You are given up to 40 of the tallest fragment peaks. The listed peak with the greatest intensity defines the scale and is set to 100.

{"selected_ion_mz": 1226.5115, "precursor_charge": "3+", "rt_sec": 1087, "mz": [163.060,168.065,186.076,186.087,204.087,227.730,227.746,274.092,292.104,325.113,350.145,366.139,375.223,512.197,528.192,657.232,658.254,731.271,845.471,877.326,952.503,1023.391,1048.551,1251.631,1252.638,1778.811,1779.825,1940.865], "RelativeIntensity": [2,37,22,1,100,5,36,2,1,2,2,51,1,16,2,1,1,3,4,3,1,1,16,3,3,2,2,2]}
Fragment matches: 168.065 = HexNAc-2H2O oxonium, 186.076 = HexNAc-H2O oxonium, 186.087 = b2, 204.087 = HexNAc oxonium, 274.092 = NeuAc-H2O oxonium, 292.104 = NeuAc oxonium, 366.139 = HexHexNAc oxonium, 375.223 = y3, 512.197 = HexHexNAcFuc oxonium, 528.192 = Hex2HexNAc oxonium, 657.232 = HexHexNAcNeuAc oxonium, 845.471 = Y0, 1048.551 = Y1, 1251.631 = Y2, 1252.638 = Y2 13C
Rank 1: AN(HexNAc7Hex6Fuc1NeuAc1)ATIEVK with an M+1 precursor
Match probability: 0.90
Theoretical neutral mass: 3675.4913 Da
Explained intensity: 81%
Neutral mass: 3676.513 Da (M+1 peak)

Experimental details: Enzyme: trypsin. Spectra were acquired by HCD fragmentation.